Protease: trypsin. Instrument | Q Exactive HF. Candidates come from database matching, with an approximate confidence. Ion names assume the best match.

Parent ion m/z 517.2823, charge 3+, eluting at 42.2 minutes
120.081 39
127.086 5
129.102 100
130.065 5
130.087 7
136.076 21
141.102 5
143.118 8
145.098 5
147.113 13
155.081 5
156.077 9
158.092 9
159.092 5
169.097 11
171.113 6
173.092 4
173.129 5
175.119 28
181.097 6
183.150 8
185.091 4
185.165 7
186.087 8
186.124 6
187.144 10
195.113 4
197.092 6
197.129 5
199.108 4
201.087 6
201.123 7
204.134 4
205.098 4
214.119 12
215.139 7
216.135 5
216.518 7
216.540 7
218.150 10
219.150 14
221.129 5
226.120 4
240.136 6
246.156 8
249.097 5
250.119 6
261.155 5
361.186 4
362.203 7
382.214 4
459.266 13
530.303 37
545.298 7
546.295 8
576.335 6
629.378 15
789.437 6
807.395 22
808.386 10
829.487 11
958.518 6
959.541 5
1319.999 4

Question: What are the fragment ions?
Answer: 530.303 y5; 175.119 y1; 136.076 imm Y; 629.378 y6; 459.266 y4; 214.119 b2; 829.487 y8; 808.386 b7; 158.092 y1-17; 246.156 y2; 546.295 b10^2+; 958.518 y9; 186.124 a2; 197.092 b2-17; 361.186 b6^2+

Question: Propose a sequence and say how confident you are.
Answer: VNYSKESLVANVAR (confident)

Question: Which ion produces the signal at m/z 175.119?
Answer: m/z 175.119 is labelled y1, which refers to the last residue (R), charge 1+.